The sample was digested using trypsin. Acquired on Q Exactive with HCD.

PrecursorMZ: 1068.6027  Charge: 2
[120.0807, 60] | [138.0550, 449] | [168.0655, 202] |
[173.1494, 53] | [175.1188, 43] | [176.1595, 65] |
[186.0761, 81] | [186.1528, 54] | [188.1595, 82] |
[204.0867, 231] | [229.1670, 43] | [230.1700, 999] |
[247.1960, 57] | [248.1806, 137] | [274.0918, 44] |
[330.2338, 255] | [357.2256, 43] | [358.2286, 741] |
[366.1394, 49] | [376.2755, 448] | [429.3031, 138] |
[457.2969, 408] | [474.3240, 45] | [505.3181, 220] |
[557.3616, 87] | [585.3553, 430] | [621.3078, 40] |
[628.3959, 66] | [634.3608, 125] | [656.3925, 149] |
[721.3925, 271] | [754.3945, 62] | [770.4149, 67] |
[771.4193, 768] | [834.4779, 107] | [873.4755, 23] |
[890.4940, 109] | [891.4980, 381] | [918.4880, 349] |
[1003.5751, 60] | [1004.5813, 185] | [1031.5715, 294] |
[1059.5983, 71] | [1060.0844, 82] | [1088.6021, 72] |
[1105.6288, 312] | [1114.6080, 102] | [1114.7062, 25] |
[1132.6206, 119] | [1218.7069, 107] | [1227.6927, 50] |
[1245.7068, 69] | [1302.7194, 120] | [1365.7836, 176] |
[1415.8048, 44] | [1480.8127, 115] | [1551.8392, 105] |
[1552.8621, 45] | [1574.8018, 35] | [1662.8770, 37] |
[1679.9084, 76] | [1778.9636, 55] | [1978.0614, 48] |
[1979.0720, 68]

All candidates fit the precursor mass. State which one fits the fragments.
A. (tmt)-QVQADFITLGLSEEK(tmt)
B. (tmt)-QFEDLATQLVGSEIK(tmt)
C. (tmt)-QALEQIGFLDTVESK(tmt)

Option A. A count of matched b and y ions gives 25 for A, 3 for B and 3 for C.

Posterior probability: 99%
Interpreted peaks: imm(F) at 120.0807; intact tag at 230.1700; a1 at 330.2338; b1 at 358.2286; y1 at 376.2755; a2 at 429.3031; b2 at 457.2969; y2 at 505.3181; a3 at 557.3616; b3 at 585.3553; a4 at 628.3959; y3 at 634.3608; b4 at 656.3925; y4 at 721.3925; b5-17 at 754.3945; b5 at 771.4193; y5 at 834.4779; a6 at 890.4940; y6 at 891.4980; b6 at 918.4880; a7 at 1003.5751; y7 at 1004.5813; b7 at 1031.5715; p-18^2 at 1059.5983; p-17^2 at 1060.0844; y8-17 at 1088.6021; y8 at 1105.6288; b8-18 at 1114.6080; b8 at 1132.6206; y9 at 1218.7069; b9-18 at 1227.6927; b9 at 1245.7068; b10 at 1302.7194; y10 at 1365.7836; b11 at 1415.8048; y11 at 1480.8127; y12 at 1551.8392; y13-17 at 1662.8770; y13 at 1679.9084; y14 at 1778.9636